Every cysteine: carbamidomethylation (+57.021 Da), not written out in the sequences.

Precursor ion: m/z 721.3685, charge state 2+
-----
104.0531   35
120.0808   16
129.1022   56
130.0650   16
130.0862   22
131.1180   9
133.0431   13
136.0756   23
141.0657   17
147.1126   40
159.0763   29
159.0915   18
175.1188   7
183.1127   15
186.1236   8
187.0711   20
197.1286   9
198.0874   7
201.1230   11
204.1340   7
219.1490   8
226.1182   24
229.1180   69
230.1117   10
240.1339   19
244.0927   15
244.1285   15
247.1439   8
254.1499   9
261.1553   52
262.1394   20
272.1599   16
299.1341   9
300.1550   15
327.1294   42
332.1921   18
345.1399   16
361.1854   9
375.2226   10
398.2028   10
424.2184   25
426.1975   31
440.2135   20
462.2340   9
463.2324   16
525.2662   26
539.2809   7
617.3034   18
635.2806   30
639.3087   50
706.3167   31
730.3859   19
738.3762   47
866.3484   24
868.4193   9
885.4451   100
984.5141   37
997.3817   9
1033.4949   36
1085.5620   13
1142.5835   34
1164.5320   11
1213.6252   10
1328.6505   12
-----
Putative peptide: LN[+0.9840]AGTVFVNTYNK [almost certain]
Molecular formula: C65H100N16O21; Precursor error: -1.7 ppm; Matched intensity: 62%; Backbone bonds with an ion: 12 of 12; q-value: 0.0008; Species: Dicentrarchus labrax; Precursor neutral mass: 1440.722 Da; Residues whose order the peaks leave open: none
Fragment matches:
- 147.1126: y1
- 261.1553: y2
- 424.2184: y3
- 525.2662: y4
- 639.3087: y5
- 738.3762: y6
- 885.4451: y7
- 984.5141: y8
- 1085.5620: y9
- 1142.5835: y10
- 1213.6252: y11
- 1328.6505: y12
- 229.1180: b2
- 300.1550: b3
- 129.1022: y1-18
- 130.0862: y1-17
- 244.1285: y2-17
- 868.4193: y7-17
- 440.2135: b5-18
- 539.2809: b6-18
- 201.1230: a2
- 272.1599: a3
- 141.0657: internal-GT-18
- 159.0763: internal-GT
- 187.0711: internal-N[+0.9840]A
- 219.1490: internal-VF-28
- 230.1117: internal-AGT
- 244.0927: internal-N[+0.9840]AG
- 247.1439: internal-VF
- 345.1399: internal-N[+0.9840]AGT
- 361.1854: internal-FVN
- 462.2340: internal-FVNT
- 120.0808: Imm-F
- 136.0756: Imm-Y

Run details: Sample organism: Dicentrarchus labrax. The sample: material: liver; time: 85 days of feeding. The proteins had been digested by trypsin. The mass spectrometer was Q Exactive.